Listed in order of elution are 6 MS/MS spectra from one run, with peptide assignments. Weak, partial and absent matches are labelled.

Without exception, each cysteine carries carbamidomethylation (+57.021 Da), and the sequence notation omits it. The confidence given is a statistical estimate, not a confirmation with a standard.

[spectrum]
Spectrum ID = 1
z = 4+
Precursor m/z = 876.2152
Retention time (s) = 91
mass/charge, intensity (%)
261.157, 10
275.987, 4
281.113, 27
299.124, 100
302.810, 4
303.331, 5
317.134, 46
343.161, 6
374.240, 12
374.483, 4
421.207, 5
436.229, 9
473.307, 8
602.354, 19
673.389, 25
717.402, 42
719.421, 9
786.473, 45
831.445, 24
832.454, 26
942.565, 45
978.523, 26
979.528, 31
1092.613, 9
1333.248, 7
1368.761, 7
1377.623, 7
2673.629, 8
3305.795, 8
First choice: unknown

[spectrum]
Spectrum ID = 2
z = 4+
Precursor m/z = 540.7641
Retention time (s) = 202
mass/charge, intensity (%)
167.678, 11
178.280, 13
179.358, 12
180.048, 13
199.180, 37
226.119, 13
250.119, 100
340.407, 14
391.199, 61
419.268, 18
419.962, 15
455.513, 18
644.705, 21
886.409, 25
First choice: NYLLNWVYHALECAHEK
Conf.: possible
Peaks accounted for: [(250.119, "a2"), (391.199, "b3"), (886.409, "y7")]

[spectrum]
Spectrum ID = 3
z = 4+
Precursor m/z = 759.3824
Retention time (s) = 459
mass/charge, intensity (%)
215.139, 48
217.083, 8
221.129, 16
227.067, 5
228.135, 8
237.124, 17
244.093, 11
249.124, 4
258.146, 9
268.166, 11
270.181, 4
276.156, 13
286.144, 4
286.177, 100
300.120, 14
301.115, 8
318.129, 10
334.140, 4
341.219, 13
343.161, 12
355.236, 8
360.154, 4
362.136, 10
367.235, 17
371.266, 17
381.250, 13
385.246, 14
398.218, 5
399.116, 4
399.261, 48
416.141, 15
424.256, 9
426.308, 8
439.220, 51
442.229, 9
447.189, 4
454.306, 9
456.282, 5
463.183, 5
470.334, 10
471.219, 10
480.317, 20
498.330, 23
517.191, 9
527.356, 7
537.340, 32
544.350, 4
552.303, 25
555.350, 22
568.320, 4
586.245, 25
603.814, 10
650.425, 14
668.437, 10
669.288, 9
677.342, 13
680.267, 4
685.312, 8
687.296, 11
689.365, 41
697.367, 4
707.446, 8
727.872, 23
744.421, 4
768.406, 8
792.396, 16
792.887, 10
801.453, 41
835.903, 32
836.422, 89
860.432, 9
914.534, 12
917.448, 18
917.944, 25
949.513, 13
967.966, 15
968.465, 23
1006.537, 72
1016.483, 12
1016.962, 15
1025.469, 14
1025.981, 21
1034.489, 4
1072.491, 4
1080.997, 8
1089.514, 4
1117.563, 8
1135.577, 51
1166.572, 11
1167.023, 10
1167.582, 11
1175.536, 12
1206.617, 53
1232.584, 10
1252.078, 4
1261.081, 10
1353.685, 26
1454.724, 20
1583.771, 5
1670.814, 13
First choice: no confident match

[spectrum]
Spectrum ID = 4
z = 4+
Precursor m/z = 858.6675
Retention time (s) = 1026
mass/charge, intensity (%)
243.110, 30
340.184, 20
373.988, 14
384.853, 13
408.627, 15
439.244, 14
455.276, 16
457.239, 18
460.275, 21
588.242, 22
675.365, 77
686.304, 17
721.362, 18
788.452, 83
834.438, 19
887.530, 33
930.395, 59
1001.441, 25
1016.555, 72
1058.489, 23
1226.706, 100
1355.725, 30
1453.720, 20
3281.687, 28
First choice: unassigned

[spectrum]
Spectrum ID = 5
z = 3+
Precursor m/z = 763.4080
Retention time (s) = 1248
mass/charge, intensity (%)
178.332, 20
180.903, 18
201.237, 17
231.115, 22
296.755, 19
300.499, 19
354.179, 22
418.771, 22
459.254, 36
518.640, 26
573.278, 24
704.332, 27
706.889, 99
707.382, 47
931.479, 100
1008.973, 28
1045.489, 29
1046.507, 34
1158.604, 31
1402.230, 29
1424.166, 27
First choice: unidentified

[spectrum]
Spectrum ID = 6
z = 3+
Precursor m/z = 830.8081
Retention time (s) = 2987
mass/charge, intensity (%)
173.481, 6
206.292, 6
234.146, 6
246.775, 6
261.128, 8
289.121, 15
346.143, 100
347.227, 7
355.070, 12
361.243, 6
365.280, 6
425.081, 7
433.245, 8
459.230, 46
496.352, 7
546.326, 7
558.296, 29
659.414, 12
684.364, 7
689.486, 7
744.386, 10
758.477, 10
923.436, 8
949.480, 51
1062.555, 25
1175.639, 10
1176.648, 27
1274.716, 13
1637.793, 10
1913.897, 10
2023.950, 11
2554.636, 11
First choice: none found

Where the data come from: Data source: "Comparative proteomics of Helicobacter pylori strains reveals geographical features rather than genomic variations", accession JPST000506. Recorded for this sample: organism: Helicobacter pylori. Protease: trypsin.